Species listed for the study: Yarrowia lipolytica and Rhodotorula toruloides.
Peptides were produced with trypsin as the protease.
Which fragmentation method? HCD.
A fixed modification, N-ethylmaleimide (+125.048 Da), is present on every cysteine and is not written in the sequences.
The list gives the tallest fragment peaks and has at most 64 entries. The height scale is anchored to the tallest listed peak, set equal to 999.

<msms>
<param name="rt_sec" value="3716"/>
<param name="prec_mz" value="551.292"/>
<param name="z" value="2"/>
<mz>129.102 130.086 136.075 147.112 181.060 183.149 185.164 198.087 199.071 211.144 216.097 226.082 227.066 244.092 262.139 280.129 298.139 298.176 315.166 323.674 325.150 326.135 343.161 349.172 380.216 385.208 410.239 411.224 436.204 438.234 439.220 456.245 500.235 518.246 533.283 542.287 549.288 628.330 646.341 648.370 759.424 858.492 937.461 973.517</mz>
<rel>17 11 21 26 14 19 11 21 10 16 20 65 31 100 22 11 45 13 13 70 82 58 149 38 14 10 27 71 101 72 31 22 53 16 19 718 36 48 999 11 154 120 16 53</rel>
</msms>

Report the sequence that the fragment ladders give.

Precursor (2+) at m/z 551.292: neutral mass 1100.569 Da.

y ladder as read from the C-terminus, with water plus a proton (19.018) as the base:
y1 147.112: +128.094 = K
y2 262.139: +115.027 = D
y3 349.172: +87.033 = S
y4 436.204: +87.032 = S
y5 549.288: +113.084 = L/I
y6 646.341: +97.053 = P
y7 759.424: +113.083 = L/I
y8 858.492: +99.068 = V
y9 973.517: +115.025 = D
Final y -> MH+: 128.06 = Q

b ions read from the N-terminal end; the starting point is a proton (1.007):
b2 244.092: +243.085 = tentatively D + Q, or E + N, or G + W, order unknown
b3 343.161: +99.069 = V
b4 456.245: +113.084 = L/I

This spectrum was matched to QDVIPLSSDK, which has a computed mass of 1100.571 Da. These steps cannot tell L from I.

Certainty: very strong, 99%
Peaks accounted for:
129.102	y1-H2O
130.086	y1-NH3
147.112	y1
183.149	internal-IP-CO
211.144	internal-IP
216.097	a2
226.082	b2-H2O
227.066	b2-NH3
244.092	b2
262.139	y2
298.176	internal-PLS
315.166	a3
323.674	y6++
325.150	b3-H2O
326.135	b3-NH3
343.161	b3
349.172	y3
380.216	y7++
385.208	internal-PLSS
436.204	y4
438.234	b4-H2O
439.220	b4-NH3
456.245	b4
500.235	internal-PLSSD
542.287	precursor-H2O++
549.288	y5
628.330	y6-H2O
646.341	y6
648.370	b6-H2O
759.424	y7
858.492	y8
937.461	b9-H2O
973.517	y9